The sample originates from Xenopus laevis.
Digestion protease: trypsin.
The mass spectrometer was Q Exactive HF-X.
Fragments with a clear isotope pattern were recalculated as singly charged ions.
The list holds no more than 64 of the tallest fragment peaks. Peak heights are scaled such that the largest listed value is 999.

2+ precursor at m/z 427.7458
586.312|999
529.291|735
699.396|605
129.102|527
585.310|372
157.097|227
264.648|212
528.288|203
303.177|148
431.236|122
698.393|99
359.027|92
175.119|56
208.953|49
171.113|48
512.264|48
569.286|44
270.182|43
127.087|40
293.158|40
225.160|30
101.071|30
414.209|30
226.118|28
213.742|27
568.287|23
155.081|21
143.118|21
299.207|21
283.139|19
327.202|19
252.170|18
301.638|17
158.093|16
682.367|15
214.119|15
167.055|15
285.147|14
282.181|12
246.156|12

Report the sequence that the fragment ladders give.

Precursor m/z 427.7458 at 2+ works out to 853.477 Da neutral mass.

y ions: C-terminus first, starting mass water plus a proton (19.018):
y1 175.119: +156.101 = R
y2 246.156: +71.037 = A
y3 303.177: +57.021 = G
y4 431.236: +128.059 = Q
y5 528.288: +97.052 = P
y6 585.310: +57.022 = G
y7 698.393: +113.083 = L/I
Between the last y ion and the whole peptide (MH+): 156.09 = a gap that may be R, or G + V (this step gives no order)

b ladder as read from the N-terminus, with a proton (1.007) as the base:
b(n) 157.097: +156.090 = a gap that may be R, or G + V (this step gives no order)
b(n) 270.182: +113.085 = L/I
b(n) 327.202: +57.020 = G

These steps get as far as (156.090 Da)LGPQGAR, leaving the gaps open. Each L may be isoleucine.

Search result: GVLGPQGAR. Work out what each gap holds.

- GV: calculated 156.090, observed 156.090
Its calculated mass is 853.477 Da, and the precursor gives 853.477.

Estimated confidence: almost certain
Identified fragments: 101.071 (immonium Q), 127.087 (int GP-CO), 129.102 (a2), 143.118 (int LG-CO), 155.081 (int GP), 157.097 (b2), 158.093 (y1-NH3), 171.113 (int LG), 175.119 (y1), 226.118 (int PQ), 246.156 (y2), 252.170 (b3-H2O), 264.648 (y5++), 270.182 (b3), 283.139 (int GPQ), 293.158 (y6++), 299.207 (a4), 303.177 (y3), 327.202 (b4), 414.209 (y4-NH3), 431.236 (y4), 528.288 (y5), 568.287 (y6-NH3), 585.310 (y6), 698.393 (y7)